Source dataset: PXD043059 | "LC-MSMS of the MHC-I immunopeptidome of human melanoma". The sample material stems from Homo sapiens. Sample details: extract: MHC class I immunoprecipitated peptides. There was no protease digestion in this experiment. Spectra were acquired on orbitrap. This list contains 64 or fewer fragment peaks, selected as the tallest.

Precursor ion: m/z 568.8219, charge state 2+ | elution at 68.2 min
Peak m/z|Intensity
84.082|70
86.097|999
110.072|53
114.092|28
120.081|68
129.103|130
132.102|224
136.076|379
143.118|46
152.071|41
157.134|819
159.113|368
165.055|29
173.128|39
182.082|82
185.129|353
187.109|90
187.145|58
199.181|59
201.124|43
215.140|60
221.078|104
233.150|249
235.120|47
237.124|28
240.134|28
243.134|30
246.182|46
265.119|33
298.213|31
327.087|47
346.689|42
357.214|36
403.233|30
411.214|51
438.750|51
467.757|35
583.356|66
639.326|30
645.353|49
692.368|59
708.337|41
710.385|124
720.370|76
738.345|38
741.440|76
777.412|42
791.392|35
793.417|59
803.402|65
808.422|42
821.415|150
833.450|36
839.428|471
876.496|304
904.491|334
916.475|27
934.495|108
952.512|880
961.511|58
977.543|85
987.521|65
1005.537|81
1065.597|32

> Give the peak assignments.
132.102 = y1, 233.150 = y2, 710.385 = y6, 839.428 = y7, 952.512 = y8, 1065.597 = y9, 185.129 = b2, 298.213 = b3, 583.356 = b5, 904.491 = b8, 1005.537 = b9, 114.092 = y1-H2O, 215.140 = y2-H2O, 692.368 = y6-H2O, 346.689 = y6-H2O++, 821.415 = y7-H2O, 411.214 = y7-H2O++, 934.495 = y8-H2O, 467.757 = y8-H2O++, 987.521 = b9-H2O, 157.134 = a2, 876.496 = a8, 977.543 = a9, 237.124 = int. YT-CO, 243.134 = int. LE, 265.119 = int. YT, 86.097 = imm(L/I), 136.076 = imm(Y)

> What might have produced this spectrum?
ALLERTGYTL, firm

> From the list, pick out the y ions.
y1, y2, y6, y7, y8 and y9.

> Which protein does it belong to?
Heterogeneous nuclear ribonucleoprotein Q (SYNCRIP, O60506), residues 126 to 135 (not unique: other genes encoding it, 1).

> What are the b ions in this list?
b2, b3, b5, b8 and b9.

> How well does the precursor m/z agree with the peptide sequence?
The calculated m/z equals 568.8191; accordingly, the error equals +4.9 ppm.